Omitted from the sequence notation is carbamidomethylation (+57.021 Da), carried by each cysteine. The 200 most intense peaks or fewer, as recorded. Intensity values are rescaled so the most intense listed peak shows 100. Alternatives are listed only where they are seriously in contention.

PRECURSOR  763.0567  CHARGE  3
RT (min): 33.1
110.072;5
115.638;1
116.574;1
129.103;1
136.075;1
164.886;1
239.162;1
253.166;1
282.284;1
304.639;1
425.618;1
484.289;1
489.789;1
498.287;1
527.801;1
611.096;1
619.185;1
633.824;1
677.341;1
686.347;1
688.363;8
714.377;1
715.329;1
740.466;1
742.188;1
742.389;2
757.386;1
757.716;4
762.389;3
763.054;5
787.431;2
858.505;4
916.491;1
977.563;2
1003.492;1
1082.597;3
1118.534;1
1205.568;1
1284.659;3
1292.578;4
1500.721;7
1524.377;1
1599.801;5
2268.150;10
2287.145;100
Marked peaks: 688.363 y_6; 787.431 y_7 +V; 1118.534 y_10 +DSE; 1205.568 y_11 +S; 715.329 y_13²⁺ +HS; 858.505 b_8; 498.287 b_9²⁺ +H; 1082.597 b_10 +S; 1284.659 b_12 +SD; 686.347 b_13²⁺ +S; 1500.721 b_14 +E; 1599.801 b_15 +V; 253.166 b_2-NH3; 977.563 b_9-H2O; 633.824 b_12-H2O²⁺; 677.341 b_13-H2O²⁺; 757.386 precursor-NH3³⁺; 763.054 precursor³⁺; 2287.145 precursor; 110.072 immonium H
Candidates, best first:
1. LRVSTVTTHSSDSEVPSRVTE, probability 90%
Modifications: none | Molecular formula: C94H159N29O37 | Error: +1.4 ppm | Bonds covered: 8 of 20 | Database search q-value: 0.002 | Taxon: Mus musculus | Order taken from the database: L1-T8, P16-E21

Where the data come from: This sample is of Mus musculus origin. These are peptides measured without any protease digest. Spectra were acquired on Q Exactive.